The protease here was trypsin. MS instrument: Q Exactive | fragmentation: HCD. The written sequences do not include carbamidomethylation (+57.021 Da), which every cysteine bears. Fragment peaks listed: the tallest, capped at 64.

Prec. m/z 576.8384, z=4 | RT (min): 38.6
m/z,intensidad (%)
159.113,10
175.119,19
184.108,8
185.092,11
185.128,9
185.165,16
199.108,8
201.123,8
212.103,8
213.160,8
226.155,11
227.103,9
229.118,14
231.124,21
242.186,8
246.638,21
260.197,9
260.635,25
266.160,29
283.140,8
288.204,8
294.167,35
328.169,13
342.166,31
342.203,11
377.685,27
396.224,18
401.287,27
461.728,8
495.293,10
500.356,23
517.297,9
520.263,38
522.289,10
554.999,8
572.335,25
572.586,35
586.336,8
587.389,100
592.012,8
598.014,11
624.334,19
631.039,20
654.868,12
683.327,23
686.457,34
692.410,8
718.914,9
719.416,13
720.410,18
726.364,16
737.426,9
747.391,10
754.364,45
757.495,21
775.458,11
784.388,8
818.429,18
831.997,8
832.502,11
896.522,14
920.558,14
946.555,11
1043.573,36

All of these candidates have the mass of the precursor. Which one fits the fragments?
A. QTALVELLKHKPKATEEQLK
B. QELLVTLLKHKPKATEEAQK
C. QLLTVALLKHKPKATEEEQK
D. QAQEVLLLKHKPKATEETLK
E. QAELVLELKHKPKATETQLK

Answer: A, QTALVELLKHKPKATEEQLK.

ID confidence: very high
Peak assignments:
m/z 260.197: y2 +LK
m/z 517.297: y4 +EQ
m/z 747.391: y6 +TE
m/z 818.429: y7 +A
m/z 1043.573: y9 +PK
m/z 522.289: y9++
m/z 586.336: y10++ +K
m/z 654.868: y11++ +H
m/z 718.914: y12++ +K
m/z 775.458: y13++ +L
m/z 831.997: y14++ +L
m/z 554.999: y14+++
m/z 896.522: y15++ +E
m/z 598.014: y15+++
m/z 631.039: y16+++ +V
m/z 692.410: y18+++ +AL
m/z 242.186: y2-H2O
m/z 212.103: b2-H2O
m/z 283.140: b3-H2O
m/z 396.224: b4-H2O
m/z 495.293: b5-H2O
m/z 624.334: b6-H2O
m/z 737.426: b7-H2O
m/z 572.335: prec-H2O++++
m/z 572.586: prec-NH3++++
m/z 342.203: internal-LVE
m/z 719.416: y12++ isotope
m/z 832.502: y14++ isotope